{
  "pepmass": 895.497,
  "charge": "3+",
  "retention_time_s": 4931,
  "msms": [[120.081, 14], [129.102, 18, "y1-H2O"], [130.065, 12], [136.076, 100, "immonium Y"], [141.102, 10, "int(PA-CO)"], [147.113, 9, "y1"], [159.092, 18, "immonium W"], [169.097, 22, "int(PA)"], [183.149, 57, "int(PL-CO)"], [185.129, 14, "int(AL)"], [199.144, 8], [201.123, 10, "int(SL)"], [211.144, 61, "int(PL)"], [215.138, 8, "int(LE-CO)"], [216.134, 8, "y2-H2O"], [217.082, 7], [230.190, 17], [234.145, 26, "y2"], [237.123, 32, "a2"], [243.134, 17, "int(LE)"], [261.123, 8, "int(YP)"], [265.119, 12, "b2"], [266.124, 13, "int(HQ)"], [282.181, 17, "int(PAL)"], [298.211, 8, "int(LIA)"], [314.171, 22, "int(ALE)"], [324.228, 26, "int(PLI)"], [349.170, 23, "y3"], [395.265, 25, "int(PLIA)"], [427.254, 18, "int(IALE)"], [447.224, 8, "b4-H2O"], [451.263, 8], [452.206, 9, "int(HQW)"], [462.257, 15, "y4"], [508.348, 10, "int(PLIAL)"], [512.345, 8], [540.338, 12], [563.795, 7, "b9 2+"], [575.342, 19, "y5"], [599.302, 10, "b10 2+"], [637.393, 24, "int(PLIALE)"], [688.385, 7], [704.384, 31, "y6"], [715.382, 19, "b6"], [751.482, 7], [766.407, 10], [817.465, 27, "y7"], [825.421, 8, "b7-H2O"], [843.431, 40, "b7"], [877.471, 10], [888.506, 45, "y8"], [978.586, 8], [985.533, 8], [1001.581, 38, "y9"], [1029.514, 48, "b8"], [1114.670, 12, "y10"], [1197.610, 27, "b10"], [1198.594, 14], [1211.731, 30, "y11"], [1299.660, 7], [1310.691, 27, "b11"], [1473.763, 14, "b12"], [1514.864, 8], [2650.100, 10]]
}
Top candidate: TYSLLHQWPALYPLIALELLDSK
Assignment confidence: 99%
Chemical formula: C129H198N28O34 | Theoretical neutral mass: 2683.4625 Da | Bonds covered: 18 of 22 | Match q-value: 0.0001 | Protein's organism: Homo sapiens | Neutral mass: 2683.469 Da

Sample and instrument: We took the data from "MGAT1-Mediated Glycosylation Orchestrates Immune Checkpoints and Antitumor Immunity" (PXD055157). The analysed material came from Homo sapiens. Sample conditions: strain: MDA-MB-468; material: cell lysate; extract: anti-Flag immunopurification, on-bead digest. Cleavage enzyme: trypsin. Spectra were acquired by HCD fragmentation; the instrument was Q Exactive Plus.